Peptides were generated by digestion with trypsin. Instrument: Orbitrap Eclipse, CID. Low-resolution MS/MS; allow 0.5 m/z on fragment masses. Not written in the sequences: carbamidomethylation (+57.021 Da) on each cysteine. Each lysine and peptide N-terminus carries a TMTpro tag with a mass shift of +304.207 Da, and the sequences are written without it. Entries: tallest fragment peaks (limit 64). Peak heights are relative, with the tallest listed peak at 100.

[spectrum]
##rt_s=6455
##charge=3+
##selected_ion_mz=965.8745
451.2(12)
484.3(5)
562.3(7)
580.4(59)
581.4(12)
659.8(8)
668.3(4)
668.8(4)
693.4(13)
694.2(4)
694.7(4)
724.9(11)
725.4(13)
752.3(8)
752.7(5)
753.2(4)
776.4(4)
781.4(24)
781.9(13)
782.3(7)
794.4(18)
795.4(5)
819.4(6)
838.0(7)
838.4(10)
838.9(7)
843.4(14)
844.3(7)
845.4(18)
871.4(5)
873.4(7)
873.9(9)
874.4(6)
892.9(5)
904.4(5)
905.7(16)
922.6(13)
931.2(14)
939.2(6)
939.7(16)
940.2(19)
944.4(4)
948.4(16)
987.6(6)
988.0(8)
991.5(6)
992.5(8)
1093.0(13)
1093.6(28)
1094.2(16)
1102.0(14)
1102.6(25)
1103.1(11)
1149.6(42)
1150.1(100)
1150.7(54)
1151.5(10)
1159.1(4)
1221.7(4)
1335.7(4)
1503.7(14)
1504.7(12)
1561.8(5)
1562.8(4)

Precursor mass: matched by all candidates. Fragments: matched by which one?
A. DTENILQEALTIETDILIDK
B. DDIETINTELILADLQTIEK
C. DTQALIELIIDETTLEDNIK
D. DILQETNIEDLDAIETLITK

B fits best. In terms of matched b and y ions, the counts are 2 for A, 14 for B, 2 for C and 1 for D.

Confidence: firm
Marked peaks:
451.2,y_1
580.4,y_2
693.4,y_3
794.4,y_4
922.6,y_5
1150.7,y_7
1221.7,y_8
845.4,y_12++
991.5,b_6
1335.7,b_9
1561.8,b_11
781.9,b_11++
838.4,b_12++
873.9,b_13++
931.2,b_14++
987.6,b_15++
1102.6,b_17++
562.3,y_2-H2O
776.4,y_4-H2O
1093.0,b_17-H2O++
1149.6,b_18-H2O++
724.9,b_10++ or y_10++
581.4,y_2 M+1
795.4,y_4 M+1
1151.5,y_7 M+1
1562.8,b_11 M+1